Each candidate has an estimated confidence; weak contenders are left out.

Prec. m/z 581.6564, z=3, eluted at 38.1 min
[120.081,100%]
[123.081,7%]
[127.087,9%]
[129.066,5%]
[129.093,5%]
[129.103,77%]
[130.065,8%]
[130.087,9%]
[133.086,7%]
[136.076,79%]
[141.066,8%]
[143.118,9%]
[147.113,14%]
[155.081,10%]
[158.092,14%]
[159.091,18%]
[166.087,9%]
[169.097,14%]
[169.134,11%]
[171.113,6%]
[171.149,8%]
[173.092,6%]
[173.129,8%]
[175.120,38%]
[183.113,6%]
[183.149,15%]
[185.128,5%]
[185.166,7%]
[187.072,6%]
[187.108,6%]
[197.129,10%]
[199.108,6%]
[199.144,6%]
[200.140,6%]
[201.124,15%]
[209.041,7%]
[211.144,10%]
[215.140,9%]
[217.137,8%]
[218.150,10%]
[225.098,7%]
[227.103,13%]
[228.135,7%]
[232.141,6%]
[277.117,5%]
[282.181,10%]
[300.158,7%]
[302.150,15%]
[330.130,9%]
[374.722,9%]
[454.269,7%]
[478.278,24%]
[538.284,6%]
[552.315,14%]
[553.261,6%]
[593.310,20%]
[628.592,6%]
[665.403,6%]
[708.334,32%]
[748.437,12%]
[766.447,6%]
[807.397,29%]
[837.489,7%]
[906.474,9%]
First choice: [Formyl]-LGGKPAITAVVDDFVGR
Confidence in the match: fairly confident
Next best: -
Modifications: formylation on the N-terminus
Molecular formula: C78H127N21O24
Calculated monoisotopic mass: 1741.9363 Da
Bond coverage: 11 of 16
From protein: Hemoglobin-like protein HbN (Modular protein) (Modular protein) (NITMOv2_4131, A0A0K2GHS1)
Species: Nitrospira moscoviensis
Annotation:
175.12	y1+ +R
232.14	y2+ +G
478.28	y4+ +FV
593.31	y5+ +D
708.33	y6+ +D
807.40	y7+ +V
906.47	y8+ +V
199.11	b2+ +[Formyl]-LG
552.32	b6+
665.40	b7+ +I
766.45	b8+ +T
837.49	b9+ +A
158.09	y1-NH3+
748.44	b8-H2O+
374.72	b8-H2O++
171.11	a2+
228.14	a3+
282.18	int(PAI)
330.13	int(VDD)
454.27	int(PAITA)
120.08	immonium F

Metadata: Organism(s): Nitrospira moscoviensis. Sample details: strain: M-1; genome: NZ_CP011801.1; material: cells; medium: NOB mineral salts medium with nitrite; setting: membrane bioreactor, steady state; extract: membrane protein fraction (DDM solubilised). The enzyme used for digestion was trypsin. Analysis was carried out on Q Exactive.